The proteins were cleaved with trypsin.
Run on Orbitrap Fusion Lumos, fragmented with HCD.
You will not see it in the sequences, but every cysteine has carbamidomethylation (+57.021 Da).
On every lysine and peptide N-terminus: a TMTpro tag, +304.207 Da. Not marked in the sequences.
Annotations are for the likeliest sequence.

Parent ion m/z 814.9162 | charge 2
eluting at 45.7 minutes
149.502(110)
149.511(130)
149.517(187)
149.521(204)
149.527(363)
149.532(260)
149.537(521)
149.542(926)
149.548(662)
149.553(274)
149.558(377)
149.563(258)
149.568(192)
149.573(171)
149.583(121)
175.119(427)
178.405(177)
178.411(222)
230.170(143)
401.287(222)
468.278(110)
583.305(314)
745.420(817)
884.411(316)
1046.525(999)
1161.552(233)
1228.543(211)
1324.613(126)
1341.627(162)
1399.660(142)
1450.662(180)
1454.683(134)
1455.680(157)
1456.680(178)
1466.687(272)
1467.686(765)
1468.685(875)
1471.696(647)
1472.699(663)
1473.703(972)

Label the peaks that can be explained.
175.119 [y1 +R], 401.287 [y3 +LI], 745.420 [y6 +NTE], 1046.525 [y8 +WD], 1161.552 [y9 +D], 468.278 [b1 +Y], 583.305 [b2 +D], 884.411 [b4 +WD], 1228.543 [b7 +NTE], 1341.627 [b8 +L], 1324.613 [b8-17]

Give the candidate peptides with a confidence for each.
YDWDNTELIR, probability 99%

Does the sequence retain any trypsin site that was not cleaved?
None.

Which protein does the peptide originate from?
Coatomer subunit beta' (COPB2, P35606), residues 450 to 459.